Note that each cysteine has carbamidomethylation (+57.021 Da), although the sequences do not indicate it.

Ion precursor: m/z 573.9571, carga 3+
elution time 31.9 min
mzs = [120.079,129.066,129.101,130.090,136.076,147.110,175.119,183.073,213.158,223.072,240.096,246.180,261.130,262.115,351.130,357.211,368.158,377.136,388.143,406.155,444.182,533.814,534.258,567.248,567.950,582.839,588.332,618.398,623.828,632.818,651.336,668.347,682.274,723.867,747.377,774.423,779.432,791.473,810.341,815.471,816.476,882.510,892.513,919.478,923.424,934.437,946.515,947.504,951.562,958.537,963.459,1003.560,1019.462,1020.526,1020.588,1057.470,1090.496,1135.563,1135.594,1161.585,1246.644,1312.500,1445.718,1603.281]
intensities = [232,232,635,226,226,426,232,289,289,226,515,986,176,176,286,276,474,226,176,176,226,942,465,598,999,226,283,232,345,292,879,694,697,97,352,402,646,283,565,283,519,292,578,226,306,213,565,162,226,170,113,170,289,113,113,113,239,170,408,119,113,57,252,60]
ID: QQQAEDQLKEFEVK [0.99]
Mods: none
Elemental formula: C74H118N20O27
Monoisotopic mass: 1718.8475 Da
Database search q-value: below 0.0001
Annotated peaks: 246.180 is y2, 651.336 is y5, 779.432 is y6, 892.513 is y7, 1020.588 is y8, 1135.594 is y9, 632.818 is y10++, 668.347 is y11++, 129.101 is y1-H2O, 357.211 is y3-H2O, 1003.560 is y8-NH3, 1246.644 is y10-H2O, 623.828 is y10-H2O++, 1445.718 is y12-H2O, 723.867 is y12-NH3++, 240.096 is b2-NH3, 368.158 is b3-NH3, 567.248 is b5-H2O, 682.274 is b6-H2O, 810.341 is b7-H2O, 923.424 is b8-H2O, 567.950 is precursor-H2O+++, 534.258 is int(KEFE), 120.079 is imm(F)

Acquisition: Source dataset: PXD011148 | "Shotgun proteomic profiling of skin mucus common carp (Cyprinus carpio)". The sample was sourced from Cyprinus carpio. Experimental condition: material: skin mucus; treatment: Ichthyophthirius multifiliis exposure by cohabitation; time: 1 day post-exposure; group: exposed 1 day. The peptides result from digestion with trypsin. Spectra were acquired on TripleTOF 5600.